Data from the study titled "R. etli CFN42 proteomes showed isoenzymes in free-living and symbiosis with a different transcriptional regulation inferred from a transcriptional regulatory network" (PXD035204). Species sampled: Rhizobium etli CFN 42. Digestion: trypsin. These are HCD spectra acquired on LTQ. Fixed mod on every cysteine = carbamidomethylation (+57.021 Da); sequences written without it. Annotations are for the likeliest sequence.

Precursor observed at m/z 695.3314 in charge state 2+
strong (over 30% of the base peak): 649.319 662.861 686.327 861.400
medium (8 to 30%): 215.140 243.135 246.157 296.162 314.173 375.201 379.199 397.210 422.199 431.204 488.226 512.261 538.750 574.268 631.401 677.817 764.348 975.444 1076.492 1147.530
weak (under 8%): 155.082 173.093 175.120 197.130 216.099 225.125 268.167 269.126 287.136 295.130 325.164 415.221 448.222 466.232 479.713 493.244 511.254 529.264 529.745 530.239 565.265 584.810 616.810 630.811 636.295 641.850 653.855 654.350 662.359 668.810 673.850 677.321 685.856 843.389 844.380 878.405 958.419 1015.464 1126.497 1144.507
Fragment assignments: 155.082 [internal AT-H2O], 173.093 [internal AT], 175.120 [y1], 215.140 [a2], 216.099 [internal TN], 225.125 [b2-H2O], 243.135 [b2], 246.157 [y2], 269.126 [internal ATN-H2O], 287.136 [internal ATN], 296.162 [b3-H2O], 314.173 [b3], 375.201 [y3], 397.210 [b4-H2O], 415.221 [b4], 422.199 [y7-H2O²⁺], 431.204 [y7²⁺], 479.713 [y8-NH3²⁺], 488.226 [y8²⁺], 511.254 [b5-H2O], 512.261 [y4], 529.264 [b5], 529.745 [y9-H2O²⁺], 530.239 [y9-NH3²⁺], 538.750 [y9²⁺], 565.265 [y10-H2O²⁺], 574.268 [y10²⁺], 630.811 [y11²⁺], 649.319 [y5], 686.327 [p-H2O²⁺], 764.348 [y6], 843.389 [y7-H2O], 844.380 [y7-NH3], 861.400 [y7], 878.405 [b8], 958.419 [y8-NH3], 975.444 [y8], 1015.464 [b9], 1076.492 [y9], 1126.497 [b10-H2O], 1144.507 [b10], 1147.530 [y10]
Matches:
- ELATNPDHHEAR, probability 0.99
Modifications: none
Chemical formula: C57H88N20O21
Theoretical neutral mass: 1388.6433 Da
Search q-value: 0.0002
Organism: Rhizobium etli
Observed mass: 1388.648 Da